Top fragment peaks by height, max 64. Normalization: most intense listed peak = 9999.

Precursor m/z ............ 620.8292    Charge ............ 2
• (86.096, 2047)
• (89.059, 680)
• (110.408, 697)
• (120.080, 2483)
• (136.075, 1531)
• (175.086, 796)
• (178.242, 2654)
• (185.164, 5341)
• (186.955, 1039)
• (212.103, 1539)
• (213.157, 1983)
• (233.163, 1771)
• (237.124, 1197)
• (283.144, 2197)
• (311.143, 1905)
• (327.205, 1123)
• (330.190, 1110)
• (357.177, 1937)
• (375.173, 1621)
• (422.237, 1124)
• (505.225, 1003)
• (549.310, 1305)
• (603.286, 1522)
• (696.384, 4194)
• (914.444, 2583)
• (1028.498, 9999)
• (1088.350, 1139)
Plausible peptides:
  VINSMFIFNR: 90%
PTMs: none
Molecular formula: C57H89N15O14S
Monoisotopic mass: 1239.6434 Da
Mass error: +0.3 ppm
Explained intensity: 55%
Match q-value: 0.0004
Neutral mass: 1239.644 Da
Order not fixed by the main ion series: V1-I2, S4-M5, I7-R10
Explained peaks: 86.096 = L/I immonium, 120.080 = F immonium, 185.164 = a2, 213.157 = b2, 327.205 = b3, 549.310 = y4, 696.384 = y5, 914.444 = y7, 1028.498 = y8

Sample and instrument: The sample: organism: Saccharomyces cerevisiae. Cleavage enzyme: trypsin. Frag. method: HCD.